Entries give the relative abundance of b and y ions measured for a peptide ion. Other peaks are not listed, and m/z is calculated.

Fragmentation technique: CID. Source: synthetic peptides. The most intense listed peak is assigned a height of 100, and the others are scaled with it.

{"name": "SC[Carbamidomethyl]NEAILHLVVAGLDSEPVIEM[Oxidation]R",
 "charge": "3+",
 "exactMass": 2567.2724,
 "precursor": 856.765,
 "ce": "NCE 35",
 "mz": [248.070,282.644,322.154,332.178,362.113,380.705,445.226,451.197,463.213,488.742,491.155,519.755,546.255,562.193,564.281,569.290,602.798,631.308,654.342,663.349,666.827,675.277,682.853,716.361,739.395,760.402,765.895,788.361,796.909,822.437,840.425,889.445,890.967,904.946,925.420,947.509,953.472,976.477,1003.007,1004.051,1038.504,1039.569,1059.549,1091.504,1104.091,1124.070,1137.572,1197.588,1204.588,1236.641,1241.127,1261.609,1307.678,1332.646,1364.699,1431.715,1477.783,1530.783,1592.810,1643.867,1679.842,1808.885],
 "intensity": [0.3,0.9,3.6,1.1,3.2,2.4,1.3,15.5,0.9,1.5,3.1,0.8,3.6,3.1,11.0,4.5,7.4,4.8,15.9,5.7,5.8,7.3,12.5,11.2,28.0,100.0,14.0,7.8,22.1,5.1,21.7,16.2,13.3,85.7,7.3,3.9,5.7,17.5,21.7,3.9,6.2,4.7,33.4,30.2,4.4,8.8,12.0,17.4,3.5,13.1,4.0,7.3,9.9,3.7,2.3,1.8,2.3,0.3,0.7,1.0,0.7,2.5],
 "assignment": ["b2+","y4++","y2+","y5++","b3+","y6++","y7++","y3+","b8++","y8++","b4+","b9++","y9++","b5+","y4+","b10++","y10++","y11++","b12++","y5+","y12++","b6+","b13++","y13++","b14++","y6+","y14++","b7+","b15++","y15++","b16++","y7+","y16++","b17++","b8+","y17++","b18++","y8+","b19++","y18++","b9+","y19++","b20++","y9+","y20++","b21++","b10+","b22++","y10+","b11+","y22++","y11+","b12+","y12+","b13+","y13+","b14+","y14+","b15+","y15+","b16+","b17+"]}

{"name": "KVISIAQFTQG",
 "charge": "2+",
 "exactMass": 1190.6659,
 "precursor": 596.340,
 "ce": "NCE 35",
 "mz": [204.098,228.171,271.189,305.146,341.255,370.737,428.287,444.271,452.214,494.795,541.371,558.824,580.273,612.408,651.310,740.466,764.394,851.426,887.535,964.510,988.583,1063.578,1116.641],
 "intensity": [8.3,1.8,0.1,10.8,26.9,0.3,6.3,1.9,29.9,5.2,100.0,40.7,21.5,25.6,65.4,44.7,5.4,42.9,31.2,5.8,34.4,0.2,0.1],
 "assignment": ["y2+","b2+","b5++","y3+","b3+","b7++","b4+","b8++","y4+","b9++","b5+","b10++","y5+","b6+","y6+","b7+","y7+","y8+","b8+","y9+","b9+","y10+","b10+"]}

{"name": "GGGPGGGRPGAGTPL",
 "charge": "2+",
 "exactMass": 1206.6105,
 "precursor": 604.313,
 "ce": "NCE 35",
 "mz": [172.072,229.155,269.124,326.146,330.202,347.175,383.167,387.224,411.204,413.233,439.715,440.189,458.261,490.239,515.282,518.780,538.765,547.291,575.802,596.290,612.335,693.343,750.364,768.436,821.401,825.458,878.423,882.479,939.501,979.470,1036.553,1076.523,1093.575],
 "intensity": [0.1,45.8,0.9,3.9,1.6,0.2,4.7,1.0,0.1,0.1,0.3,2.0,0.4,11.7,0.1,27.5,10.0,12.7,1.2,31.2,14.7,0.2,1.6,3.0,6.5,10.2,3.1,7.8,2.0,100.0,0.3,0.1,0.1],
 "assignment": ["b3+","y2+","b4+","b5+","y3+","b9++","b6+","y4+","b11++","y9++","b12++","b7+","y5+","b13++","y6+","y12++","b14++","y13++","y14++","b8+","y7+","b9+","b10+","y8+","b11+","y9+","b12+","y10+","y11+","b13+","y12+","b14+","y13+"]}

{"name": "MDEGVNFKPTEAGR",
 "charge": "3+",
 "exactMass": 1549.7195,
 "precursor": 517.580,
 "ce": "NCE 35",
 "mz": [175.119,216.614,232.140,247.075,303.178,315.664,376.117,379.711,432.220,433.139,453.246,461.210,509.737,510.267,532.207,533.268,559.801,560.261,588.312,624.782,630.321,646.250,652.833,660.300,688.811,710.347,758.416,793.319,905.484,921.413,1118.595],
 "intensity": [0.3,0.2,0.3,15.5,2.2,6.1,5.7,4.2,2.3,2.1,4.4,0.8,1.1,26.8,4.0,1.8,6.9,6.9,31.4,0.6,15.0,1.4,43.4,0.9,0.6,100.0,0.7,2.9,0.5,1.5,0.1],
 "assignment": ["y1+","y4++","y2+","b2+","y3+","y6++","b3+","y7++","y4+","b4+","y8++","b8++","b9++","y9++","b5+","y5+","y10++","b10++","y11++","b11++","y6+","b6+","y12++","b12++","b13++","y13++","y7+","b7+","y8+","b8+","y10+"]}

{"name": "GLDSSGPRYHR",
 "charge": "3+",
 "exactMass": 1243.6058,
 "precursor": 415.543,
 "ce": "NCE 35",
 "mz": [171.113,175.119,238.124,286.140,316.175,364.701,373.172,385.693,393.212,436.728,460.204,467.225,475.241,480.244,517.225,535.754,537.757,594.299,631.342,728.395,785.417],
 "intensity": [8.9,0.3,0.1,2.2,0.1,0.5,0.8,0.1,2.5,2.4,0.3,0.1,0.1,6.7,0.2,0.3,100.0,0.1,0.1,0.1,0.1],
 "assignment": ["b2+","y1+","y3++","b3+","y4++","y5++","b4+","b8++","y6++","y7++","b5+","b9++","y3+","y8++","b6+","b10++","y9++","y10++","y4+","y5+","y6+"]}

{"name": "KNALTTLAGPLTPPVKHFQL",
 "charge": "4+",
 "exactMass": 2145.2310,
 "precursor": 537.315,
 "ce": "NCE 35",
 "mz": [214.137,224.799,243.145,257.822,260.160,264.661,272.648,290.173,314.182,315.184,322.524,356.206,371.727,386.229,407.229,407.245,426.252,427.266,434.756,435.756,445.259,468.938,483.282,484.282,506.633,528.314,540.315,544.288,580.677,590.348,591.348,611.693,629.362,629.700,635.372,638.874,639.874,667.385,672.383,672.386,673.386,688.401,702.904,742.446,759.446,771.451,809.969,813.483,860.493,868.504,870.504,870.512,944.046,952.554,965.557,967.557,1066.604,1080.641],
 "intensity": [0.1,0.1,0.4,0.2,0.2,0.1,0.1,0.1,0.4,0.6,0.1,0.6,11.7,0.3,19.2,19.2,22.9,35.1,0.7,19.0,26.4,22.5,4.7,1.7,6.2,42.8,0.1,0.2,0.3,1.5,1.6,5.6,9.9,9.9,0.9,94.3,26.9,100.0,2.2,2.2,3.1,0.3,62.3,14.4,4.7,0.1,0.8,5.9,0.2,0.6,7.3,7.3,0.3,0.1,0.6,0.1,0.1,0.1],
 "assignment": ["b4++","y5+++","b2+","y6+++","y2+","b5++","y4++","y7+++","b3+","b6++","y8+++","y9+++","b7++","y6++","y3+","b8++","y11+++","b4+","y7++","b9++","y12+++","y13+++","y8++","b10++","y14+++","b5+","y15+++","y4+","b17+++","y10++","b12++","y17+++","b6+","b18+++","y18+++","y11++","b13++","y12++","y5+","b19+++","y19+++","b14++","y13++","b7+","y14++","y6+","y15++","b8+","y16++","y7+","b9+","b17++","b18++","y18++","y8+","b10+","y9+","b11+"]}

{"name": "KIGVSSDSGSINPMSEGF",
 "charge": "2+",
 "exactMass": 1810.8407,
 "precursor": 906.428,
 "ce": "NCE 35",
 "mz": [299.208,352.150,398.276,416.214,439.182,485.308,516.272,570.223,572.340,573.293,621.820,667.276,687.340,687.367,730.856,774.399,781.319,795.377,823.888,831.421,894.403,918.453,981.435,1031.537,1038.456,1125.488,1145.580,1240.515,1242.632,1327.547,1373.673,1414.579,1460.705,1513.647,1570.669,1589.748,1646.769,1683.753],
 "intensity": [0.4,1.8,3.7,0.3,5.4,1.9,0.2,2.3,2.1,1.6,1.6,80.2,13.9,13.9,4.3,7.4,42.3,19.0,20.7,6.0,2.3,4.4,2.9,56.7,4.9,8.1,100.0,2.1,1.9,3.8,23.5,7.6,10.1,0.8,3.4,0.2,0.2,0.1],
 "assignment": ["b3+","y3+","b4+","b9++","y4+","b5+","b11++","y5+","b6+","b12++","b13++","y6+","b14++","b7+","b15++","b8+","y7+","b16++","b17++","b9+","y8+","b10+","y9+","b11+","y10+","y11+","b12+","y12+","b13+","y13+","b14+","y14+","b15+","y15+","y16+","b16+","b17+","y17+"]}

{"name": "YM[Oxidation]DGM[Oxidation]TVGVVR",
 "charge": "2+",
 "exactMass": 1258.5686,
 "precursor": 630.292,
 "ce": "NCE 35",
 "mz": [175.119,265.176,274.187,311.106,373.256,389.218,417.729,426.133,430.277,475.242,483.154,529.346,548.760,630.190,630.393,731.237,777.429,830.306,834.450,887.327,949.477,986.396,1085.464,1096.513],
 "intensity": [0.1,0.1,19.1,18.2,4.5,0.4,0.2,10.1,61.3,0.6,3.7,14.1,15.8,0.1,0.1,3.5,6.3,13.4,22.4,2.0,100.0,7.2,5.6,1.2],
 "assignment": ["y1+","y5++","y2+","b2+","y3+","y7++","y8++","b3+","y4+","y9++","b4+","y5+","y10++","b5+","y6+","b6+","y7+","b7+","y8+","b8+","y9+","b9+","b10+","y10+"]}

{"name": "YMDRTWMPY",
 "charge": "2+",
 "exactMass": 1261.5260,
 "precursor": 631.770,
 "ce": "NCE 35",
 "mz": [182.081,279.134,295.111,334.147,410.138,410.174,427.187,427.205,484.718,492.707,541.233,550.239,566.239,596.254,667.287,697.301,853.366,853.403,968.429,984.407,1081.459,1099.470],
 "intensity": [0.7,65.7,1.2,0.1,8.9,8.9,2.0,2.0,1.2,2.4,11.1,2.0,0.9,2.1,1.8,0.3,10.8,10.8,4.2,100.0,1.0,0.2],
 "assignment": ["y1+","y2+","b2+","b5++","b3+","y3+","b6++","y6++","y7++","b7++","b8++","y8++","b4+","y4+","b5+","y5+","b6+","y6+","y7+","b7+","b8+","y8+"]}

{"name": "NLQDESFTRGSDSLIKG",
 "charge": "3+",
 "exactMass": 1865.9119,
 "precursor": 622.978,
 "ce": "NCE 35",
 "mz": [204.134,228.134,259.171,317.218,356.193,360.200,430.302,466.762,471.220,517.285,517.334,546.259,574.770,590.820,600.262,632.361,634.336,675.800,687.294,698.857,719.316,719.393,756.370,775.858,776.415,820.400,832.400,834.363,876.942,896.447,932.516,935.411,1033.564,1091.512,1148.533,1180.632,1235.565,1267.664,1350.592,1396.707,1437.624],
 "intensity": [0.5,4.5,0.1,0.5,2.8,0.2,0.3,1.6,1.1,5.0,5.0,2.2,1.3,6.0,2.5,0.6,4.3,0.7,0.7,7.0,1.2,1.2,35.3,9.7,2.9,100.0,2.2,0.7,0.6,0.2,0.1,0.2,0.1,0.1,0.1,0.1,0.1,0.1,0.1,0.1,0.2],
 "assignment": ["y2+","b2+","y5++","y3+","b3+","y7++","y4+","y9++","b4+","y10++","y5+","b9++","b10++","y11++","b5+","y6+","y12++","b12++","b6+","y13++","b13++","y7+","y14++","b14++","y8+","y15++","b15++","b7+","y16++","b16++","y9+","b8+","y10+","b9+","b10+","y11+","b11+","y12+","b12+","y13+","b13+"]}

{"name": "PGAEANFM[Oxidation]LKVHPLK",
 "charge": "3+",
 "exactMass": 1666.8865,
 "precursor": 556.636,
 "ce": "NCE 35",
 "mz": [179.128,226.119,260.197,297.192,355.161,357.250,361.240,426.198,491.299,494.309,538.266,540.241,587.800,593.377,621.855,656.329,657.374,687.310,704.856,721.472,721.895,757.413,761.398,785.924,834.345,834.556,947.429,981.591,1075.524,1128.660,1174.593,1242.703],
 "intensity": [2.6,8.2,9.2,6.1,9.1,23.8,2.5,9.5,5.6,11.6,100.0,22.4,5.3,9.3,8.3,46.2,33.8,9.4,25.5,28.5,27.4,16.7,58.0,57.0,6.1,6.1,6.3,1.5,0.9,0.1,1.4,0.1],
 "assignment": ["y3++","b3+","y2+","y5++","b4+","y3+","y6++","b5+","y8++","y4+","b10++","b6+","b11++","y5+","y10++","b12++","y11++","b7+","b13++","y6+","y12++","y13++","b14++","y14++","b8+","y7+","b9+","y8+","b10+","y9+","b11+","y10+"]}

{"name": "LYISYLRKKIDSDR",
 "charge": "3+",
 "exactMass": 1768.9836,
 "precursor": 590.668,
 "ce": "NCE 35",
 "mz": [175.119,277.155,290.146,303.148,367.196,377.178,390.239,431.243,455.263,477.271,492.205,509.294,519.311,565.836,583.358,605.289,639.900,640.334,647.367,690.883,697.414,733.384,747.425,753.418,798.443,828.957,861.479,909.519,1017.580,1037.614,1165.709],
 "intensity": [4.0,16.5,0.5,0.2,4.8,13.1,2.1,0.9,0.5,2.6,6.9,5.0,1.3,7.3,10.2,12.5,3.8,2.6,16.9,98.0,9.8,4.2,100.0,1.2,23.3,30.3,1.2,1.5,0.1,3.7,0.1],
 "assignment": ["y1+","b2+","y2+","y5++","y6++","y3+","b3+","y7++","b7++","b4+","y4+","y8++","b8++","y9++","b9++","y5+","b10++","b5+","y10++","y11++","b11++","y6+","y12++","b6+","b13++","y13++","y7+","b7+","y8+","b8+","b9+"]}

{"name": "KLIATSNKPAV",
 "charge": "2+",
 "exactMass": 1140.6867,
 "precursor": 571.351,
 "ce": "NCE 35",
 "mz": [189.123,242.186,264.181,286.176,307.697,308.177,355.270,394.219,414.271,426.307,428.766,450.761,477.293,507.303,512.811,527.355,528.314,614.387,615.346,716.394,728.430,787.431,856.525,900.515,953.578,1013.599,1024.615],
 "intensity": [1.6,12.2,0.2,48.4,0.1,0.2,25.6,0.7,10.3,32.5,1.1,1.5,11.9,1.3,31.6,22.5,13.5,7.9,42.0,56.8,14.8,86.0,100.0,95.6,0.5,52.0,1.5],
 "assignment": ["y2+","b2+","b5++","y3+","b6++","y6++","b3+","y8++","y4+","b4+","b8++","y9++","b9++","y10++","b10++","b5+","y5+","b6+","y6+","y7+","b7+","y8+","b8+","y9+","b9+","y10+","b10+"]}